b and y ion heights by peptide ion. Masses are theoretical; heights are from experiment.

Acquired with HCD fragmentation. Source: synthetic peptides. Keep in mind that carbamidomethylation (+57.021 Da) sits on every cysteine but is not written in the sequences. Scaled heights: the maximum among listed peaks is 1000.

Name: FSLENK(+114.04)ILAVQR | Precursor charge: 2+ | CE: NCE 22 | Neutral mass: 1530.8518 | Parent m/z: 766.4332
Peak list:
- 1357.747 = 120 [b11]
- 1229.689 = 350 [b10]
- 1184.675 = 220 [y9]
- 1130.620 = 380 [b9]
- 1059.583 = 660 [b8]
- 1055.632 = 460 [y8]
- 946.499 = 490 [b7]
- 941.589 = 280 [y7]
- 833.415 = 330 [b6]
- 699.451 = 420 [y6]
- 692.899 = 220 [y11 2+]
- 649.383 = 630 [y10 2+]
- 592.841 = 210 [y9 2+]
- 586.367 = 700 [y5]
- 528.320 = 120 [y8 2+]
- 477.234 = 160 [b4]
- 473.283 = 1000 [y4]
- 402.246 = 540 [y3]
- 303.178 = 570 [y2]
- 235.108 = 70 [b2]
- 175.119 = 270 [y1]

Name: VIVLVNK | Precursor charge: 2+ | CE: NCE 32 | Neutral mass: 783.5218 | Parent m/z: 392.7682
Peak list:
- 685.461 = 60 [y6]
- 572.377 = 470 [y5]
- 473.308 = 290 [y4]
- 425.312 = 10 [b4]
- 360.224 = 490 [y3]
- 312.228 = 130 [b3]
- 261.156 = 910 [y2]
- 213.160 = 1000 [b2]
- 147.113 = 130 [y1]

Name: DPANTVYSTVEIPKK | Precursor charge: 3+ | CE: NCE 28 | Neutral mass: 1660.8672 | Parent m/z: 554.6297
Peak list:
- 1163.667 = 40 [y10]
- 1064.599 = 303 [y9]
- 949.426 = 71 [b9]
- 901.535 = 404 [y8]
- 848.378 = 111 [b8]
- 814.503 = 293 [y7]
- 761.346 = 222 [b7]
- 725.401 = 273 [y13 2+]
- 713.456 = 455 [y6]
- 689.882 = 232 [y12 2+]
- 632.861 = 162 [y11 2+]
- 614.387 = 970 [y5]
- 598.283 = 556 [b6]
- 582.337 = 172 [y10 2+]
- 532.803 = 263 [y9 2+]
- 499.215 = 303 [b5]
- 485.345 = 364 [y4]
- 451.271 = 162 [y8 2+]
- 407.755 = 151 [y7 2+]
- 398.167 = 101 [b4]
- 372.261 = 1000 [y3]
- 357.231 = 182 [y6 2+]
- 307.697 = 51 [y5 2+]
- 284.124 = 283 [b3]
- 275.208 = 61 [y2]
- 213.087 = 364 [b2]
- 147.113 = 283 [y1]

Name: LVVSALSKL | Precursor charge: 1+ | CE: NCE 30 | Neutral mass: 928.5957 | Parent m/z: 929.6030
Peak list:
- 816.519 = 247 [y8]
- 798.508 = 124 [b8]
- 717.451 = 320 [y7]
- 670.413 = 299 [b7]
- 618.382 = 649 [y6]
- 583.381 = 660 [b6]
- 531.350 = 299 [y5]
- 470.297 = 1000 [b5]
- 460.313 = 485 [y4]
- 399.260 = 278 [b4]
- 347.229 = 577 [y3]
- 312.228 = 381 [b3]
- 260.197 = 443 [y2]
- 213.160 = 587 [b2]

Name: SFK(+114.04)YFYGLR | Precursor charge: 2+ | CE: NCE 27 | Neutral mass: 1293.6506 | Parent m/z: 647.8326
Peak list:
- 1120.546 = 20 [b8]
- 1060.557 = 360 [y7]
- 950.441 = 40 [b6]
- 818.420 = 1000 [y6]
- 787.377 = 60 [b5]
- 655.356 = 430 [y5]
- 640.309 = 110 [b4]
- 604.317 = 120 [y8 2+]
- 530.782 = 610 [y7 2+]
- 508.288 = 210 [y4]
- 477.246 = 480 [b3]
- 345.224 = 160 [y3]
- 288.203 = 20 [y2]
- 235.108 = 60 [b2]
- 175.119 = 70 [y1]

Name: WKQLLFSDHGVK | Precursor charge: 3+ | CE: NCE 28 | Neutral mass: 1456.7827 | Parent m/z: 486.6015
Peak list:
- 1015.557 = 50 [y9]
- 902.473 = 170 [y8]
- 816.477 = 20 [b6]
- 789.389 = 1000 [y7]
- 669.408 = 190 [b5]
- 656.346 = 60 [b11 2+]
- 642.321 = 750 [y6]
- 636.359 = 360 [y11 2+]
- 606.812 = 30 [b10 2+]
- 572.311 = 210 [y10 2+]
- 556.324 = 290 [b4]
- 555.289 = 180 [y5]
- 508.282 = 60 [y9 2+]
- 451.740 = 70 [y8 2+]
- 443.240 = 110 [b3]
- 440.262 = 260 [y4]
- 395.198 = 340 [y7 2+]
- 335.208 = 60 [b5 2+]
- 321.664 = 140 [y6 2+]
- 315.182 = 90 [b2]
- 303.203 = 90 [y3]
- 278.666 = 20 [b4 2+]
- 246.181 = 10 [y2]
- 222.124 = 10 [b3 2+]
- 220.634 = 60 [y4 2+]
- 147.113 = 100 [y1]

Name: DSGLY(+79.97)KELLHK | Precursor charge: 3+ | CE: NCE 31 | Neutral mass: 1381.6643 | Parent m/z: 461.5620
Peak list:
- 1010.507 = 110 [y7]
- 873.339 = 10 [b7]
- 767.477 = 90 [y6]
- 634.326 = 220 [y10 2+]
- 590.810 = 1000 [y9 2+]
- 562.299 = 260 [y8 2+]
- 510.340 = 120 [y4]
- 505.757 = 480 [y7 2+]
- 397.256 = 160 [y3]
- 384.242 = 30 [y6 2+]
- 284.172 = 270 [y2]
- 260.088 = 40 [b3]
- 255.674 = 20 [y4 2+]
- 203.066 = 240 [b2]
- 199.132 = 10 [y3 2+]
- 147.113 = 230 [y1]

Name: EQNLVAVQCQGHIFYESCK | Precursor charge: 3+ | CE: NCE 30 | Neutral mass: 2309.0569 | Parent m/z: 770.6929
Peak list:
- 1428.604 = 174 [y11]
- 1140.514 = 304 [y9]
- 1083.493 = 159 [y8]
- 1026.985 = 72 [y17 2+]
- 969.964 = 87 [y16 2+]
- 946.434 = 188 [y7]
- 913.422 = 609 [y15 2+]
- 894.430 = 130 [b15 2+]
- 863.887 = 1000 [y14 2+]
- 833.350 = 493 [y6]
- 828.369 = 435 [y13 2+]
- 778.835 = 290 [y12 2+]
- 714.805 = 188 [y11 2+]
- 686.281 = 246 [y5]
- 655.341 = 58 [b6]
- 634.790 = 43 [y10 2+]
- 523.218 = 217 [y4]
- 485.235 = 188 [b4]
- 394.175 = 464 [y3]
- 372.151 = 275 [b3]
- 307.143 = 246 [y2]
- 258.108 = 290 [b2]
- 147.113 = 174 [y1]

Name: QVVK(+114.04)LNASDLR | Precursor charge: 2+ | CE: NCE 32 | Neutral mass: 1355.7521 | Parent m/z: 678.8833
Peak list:
- 1129.632 = 550 [y9]
- 1030.564 = 500 [y8]
- 788.426 = 1000 [y7]
- 675.342 = 680 [y6]
- 569.341 = 40 [b4]
- 565.320 = 150 [y9 2+]
- 561.299 = 170 [y5]
- 515.786 = 120 [y8 2+]
- 490.262 = 130 [y4]
- 403.230 = 50 [y3]
- 327.203 = 70 [b3]
- 288.203 = 870 [y2]
- 228.134 = 230 [b2]
- 175.119 = 130 [y1]

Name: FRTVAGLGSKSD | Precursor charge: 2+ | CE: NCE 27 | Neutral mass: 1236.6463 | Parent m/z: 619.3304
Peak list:
- 889.489 = 800 [b9]
- 802.457 = 400 [b8]
- 745.436 = 400 [b7]
- 552.812 = 1000 [b11 2+]
- 509.296 = 200 [b10 2+]
- 493.225 = 200 [y5]

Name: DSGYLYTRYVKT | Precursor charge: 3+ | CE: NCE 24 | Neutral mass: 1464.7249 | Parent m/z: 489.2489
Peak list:
- 1043.588 = 10 [y8]
- 930.504 = 40 [y7]
- 767.441 = 30 [y6]
- 675.856 = 80 [y11 2+]
- 632.340 = 1000 [y10 2+]
- 603.830 = 220 [y9 2+]
- 522.298 = 490 [y8 2+]
- 510.292 = 10 [y4]
- 465.756 = 260 [y7 2+]
- 423.151 = 30 [b4]
- 384.224 = 40 [y6 2+]
- 260.088 = 30 [b3]
- 248.160 = 70 [y2]
- 203.066 = 250 [b2]
- 120.066 = 40 [y1]